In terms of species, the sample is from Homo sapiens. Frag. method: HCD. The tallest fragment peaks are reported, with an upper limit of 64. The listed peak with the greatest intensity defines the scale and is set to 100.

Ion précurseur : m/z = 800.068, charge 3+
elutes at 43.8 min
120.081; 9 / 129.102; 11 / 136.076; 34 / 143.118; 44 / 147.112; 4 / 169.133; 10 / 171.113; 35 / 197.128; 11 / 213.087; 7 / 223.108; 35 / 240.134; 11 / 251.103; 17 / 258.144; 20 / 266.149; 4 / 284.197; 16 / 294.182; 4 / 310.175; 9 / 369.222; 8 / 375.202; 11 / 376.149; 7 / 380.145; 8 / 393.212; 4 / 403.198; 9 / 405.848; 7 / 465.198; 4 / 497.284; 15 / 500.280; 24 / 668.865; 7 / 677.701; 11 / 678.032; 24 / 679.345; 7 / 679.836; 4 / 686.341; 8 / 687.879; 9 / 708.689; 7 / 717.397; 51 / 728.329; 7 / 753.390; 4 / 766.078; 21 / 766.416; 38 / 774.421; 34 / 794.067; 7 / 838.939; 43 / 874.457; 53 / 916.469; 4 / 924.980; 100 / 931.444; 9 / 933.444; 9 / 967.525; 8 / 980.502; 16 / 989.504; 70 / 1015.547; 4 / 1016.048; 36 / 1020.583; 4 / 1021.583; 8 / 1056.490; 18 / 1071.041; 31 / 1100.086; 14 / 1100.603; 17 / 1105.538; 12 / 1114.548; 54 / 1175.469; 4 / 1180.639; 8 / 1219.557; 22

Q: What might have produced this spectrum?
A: GLSYETAENPRPVGQLADRPEV (0.99)

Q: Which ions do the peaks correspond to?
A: imm. Y at 136.076; a2 at 143.118; internal PV-28 at 169.133; b2 at 171.113; internal PV at 197.128; internal SY-28 at 223.108; b3-18 at 240.134; internal SY at 251.103; b3 at 258.144; internal SYE at 380.145; b4-18 at 403.198; internal YETA at 465.198; y4 at 500.280; y12^2 at 668.865; y6 at 686.341; y13^2 at 717.397; y14^2 at 774.421; parent-18^3 at 794.067; y15^2 at 838.939; y16^2 at 874.457; y17-17^2 at 916.469; y17^2 at 924.980; y18-18^2 at 980.502; y18^2 at 989.504; y19^2 at 1071.041; y20-18^2 at 1105.538; y20^2 at 1114.548; y11 at 1180.639

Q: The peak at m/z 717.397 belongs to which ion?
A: The annotation at m/z 717.397 is y13^2, which stands for the last 13 residues (PRPVGQLADRPEV), charge 2+.

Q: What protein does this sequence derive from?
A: Reticulon-1 (RTN1, Q16799), residues 365 to 386.